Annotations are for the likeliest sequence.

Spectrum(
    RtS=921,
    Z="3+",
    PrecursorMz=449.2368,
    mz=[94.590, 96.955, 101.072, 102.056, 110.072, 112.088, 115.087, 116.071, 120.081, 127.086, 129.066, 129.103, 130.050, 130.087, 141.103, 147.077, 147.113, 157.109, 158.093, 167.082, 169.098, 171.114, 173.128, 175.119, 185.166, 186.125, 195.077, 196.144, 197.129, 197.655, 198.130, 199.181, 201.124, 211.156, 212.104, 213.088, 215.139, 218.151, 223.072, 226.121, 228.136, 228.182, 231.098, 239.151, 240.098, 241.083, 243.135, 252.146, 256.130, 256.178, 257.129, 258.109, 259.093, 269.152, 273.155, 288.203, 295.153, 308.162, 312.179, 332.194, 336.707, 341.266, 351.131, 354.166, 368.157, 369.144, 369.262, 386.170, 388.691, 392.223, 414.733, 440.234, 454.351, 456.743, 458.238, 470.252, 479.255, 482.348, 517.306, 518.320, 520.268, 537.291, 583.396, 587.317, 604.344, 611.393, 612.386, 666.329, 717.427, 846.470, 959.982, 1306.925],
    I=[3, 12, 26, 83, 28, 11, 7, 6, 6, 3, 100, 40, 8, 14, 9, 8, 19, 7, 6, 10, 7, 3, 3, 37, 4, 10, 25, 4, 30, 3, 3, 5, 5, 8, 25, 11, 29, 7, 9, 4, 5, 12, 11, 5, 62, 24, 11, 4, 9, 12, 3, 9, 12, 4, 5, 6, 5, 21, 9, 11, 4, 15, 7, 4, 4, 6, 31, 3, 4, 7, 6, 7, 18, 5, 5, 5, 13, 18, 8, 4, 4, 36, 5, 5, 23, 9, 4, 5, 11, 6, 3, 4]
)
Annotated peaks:
imm. Q	101.072
a1	102.056
y1-H2O	129.103
y1-NH3	130.087
y1	147.113
y2-NH3	201.124
y2	218.151
b2-H2O	240.098
b2-NH3	241.083
b2	258.109
y3	332.194
b3-NH3	354.166
y7-H2O++	414.733
internal SK(cam)NA	458.238
y8-H2O++	479.255
y4	517.306
y5-NH3	587.317
y5	604.344
y6	717.427
y7	846.470
Hits:
- EQIEELSK(cam)NAK, 90%
Modifications: carbamidomethylation on K8; Chemical formula: C56H96N16O22; Theoretical neutral mass: 1344.6885 Da; Mass error: +0.0 ppm; Bond coverage: 8 of 10; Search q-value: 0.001; Measured neutral mass: 1344.689 Da; Order not fixed by the main ion series: E1-Q2, I3-E4

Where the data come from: Digestion protease: trypsin. Spectra were acquired by HCD fragmentation.